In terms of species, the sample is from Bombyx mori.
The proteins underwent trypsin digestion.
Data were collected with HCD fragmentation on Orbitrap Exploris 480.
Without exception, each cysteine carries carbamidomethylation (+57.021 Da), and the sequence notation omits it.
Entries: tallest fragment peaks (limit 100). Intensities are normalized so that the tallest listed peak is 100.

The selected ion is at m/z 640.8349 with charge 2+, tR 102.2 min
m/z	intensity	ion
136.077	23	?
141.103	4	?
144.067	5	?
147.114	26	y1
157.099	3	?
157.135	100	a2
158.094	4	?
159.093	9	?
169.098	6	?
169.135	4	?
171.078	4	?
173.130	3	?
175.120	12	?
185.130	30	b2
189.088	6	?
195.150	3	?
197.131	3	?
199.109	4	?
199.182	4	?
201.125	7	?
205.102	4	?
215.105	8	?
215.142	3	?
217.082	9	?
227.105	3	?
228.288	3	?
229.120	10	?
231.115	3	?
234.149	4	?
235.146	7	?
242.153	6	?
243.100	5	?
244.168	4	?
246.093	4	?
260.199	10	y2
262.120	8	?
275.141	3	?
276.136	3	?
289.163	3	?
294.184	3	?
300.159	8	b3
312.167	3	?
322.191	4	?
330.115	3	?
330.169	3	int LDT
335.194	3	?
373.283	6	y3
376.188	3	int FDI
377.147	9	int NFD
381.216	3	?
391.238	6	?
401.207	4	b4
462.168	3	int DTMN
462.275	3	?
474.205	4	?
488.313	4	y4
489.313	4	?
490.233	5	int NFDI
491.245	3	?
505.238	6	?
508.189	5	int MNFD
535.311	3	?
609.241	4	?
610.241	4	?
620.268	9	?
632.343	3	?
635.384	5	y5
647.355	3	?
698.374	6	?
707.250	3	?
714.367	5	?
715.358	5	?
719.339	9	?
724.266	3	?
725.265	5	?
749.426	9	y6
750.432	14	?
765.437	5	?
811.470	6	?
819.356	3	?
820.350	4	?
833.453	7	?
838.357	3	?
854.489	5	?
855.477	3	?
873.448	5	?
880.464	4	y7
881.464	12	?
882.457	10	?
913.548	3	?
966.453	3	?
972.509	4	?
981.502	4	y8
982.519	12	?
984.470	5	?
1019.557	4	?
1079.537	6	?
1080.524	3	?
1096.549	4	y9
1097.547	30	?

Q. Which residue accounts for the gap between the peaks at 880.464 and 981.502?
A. The spacing comes out at 101.038. That corresponds to threonine (T), residue mass 101.048.

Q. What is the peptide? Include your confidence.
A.
1. ALDTMNFDIIK - 99%